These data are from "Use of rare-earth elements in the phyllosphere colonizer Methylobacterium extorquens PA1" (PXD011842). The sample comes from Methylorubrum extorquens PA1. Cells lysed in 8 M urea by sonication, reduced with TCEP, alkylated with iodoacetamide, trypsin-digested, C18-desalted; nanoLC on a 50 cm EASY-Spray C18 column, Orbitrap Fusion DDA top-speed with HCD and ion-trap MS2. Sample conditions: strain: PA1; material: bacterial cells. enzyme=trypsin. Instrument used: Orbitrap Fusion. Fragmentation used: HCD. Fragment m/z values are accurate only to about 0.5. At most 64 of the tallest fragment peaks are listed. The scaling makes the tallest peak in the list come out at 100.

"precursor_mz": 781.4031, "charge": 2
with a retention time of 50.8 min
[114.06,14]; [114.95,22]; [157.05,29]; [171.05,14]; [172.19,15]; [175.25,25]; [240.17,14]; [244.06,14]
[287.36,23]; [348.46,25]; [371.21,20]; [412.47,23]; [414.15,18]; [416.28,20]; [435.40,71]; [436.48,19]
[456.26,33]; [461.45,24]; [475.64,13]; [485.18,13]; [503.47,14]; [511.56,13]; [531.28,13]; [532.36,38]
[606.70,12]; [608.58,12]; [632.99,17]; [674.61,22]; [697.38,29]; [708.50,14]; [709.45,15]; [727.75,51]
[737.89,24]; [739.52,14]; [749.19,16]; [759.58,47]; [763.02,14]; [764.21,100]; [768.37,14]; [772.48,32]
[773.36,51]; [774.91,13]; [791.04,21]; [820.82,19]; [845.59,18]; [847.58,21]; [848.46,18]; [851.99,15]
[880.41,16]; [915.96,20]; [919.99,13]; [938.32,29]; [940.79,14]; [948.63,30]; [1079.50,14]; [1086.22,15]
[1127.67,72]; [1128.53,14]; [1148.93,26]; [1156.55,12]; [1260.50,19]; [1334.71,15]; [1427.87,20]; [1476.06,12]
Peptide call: ARGEAELSTPDFIR
Confidence: 99%
Runners-up: -
Modified residues: none
Molecular formula: C67H108N20O23
Theoretical neutral mass: 1560.7896 Da
Precursor error: +1.3 ppm
Share of listed intensity explained: 26%
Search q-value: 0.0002
Matched peaks:
175.25  y1
435.40  y3
436.48  y3 13C
532.36  y4-H2O
709.45  b7-H2O
772.48  precursor-H2O++
773.36  precursor-NH3++
948.63  y8
1127.67  b11
1128.53  b11 13C
1334.71  y12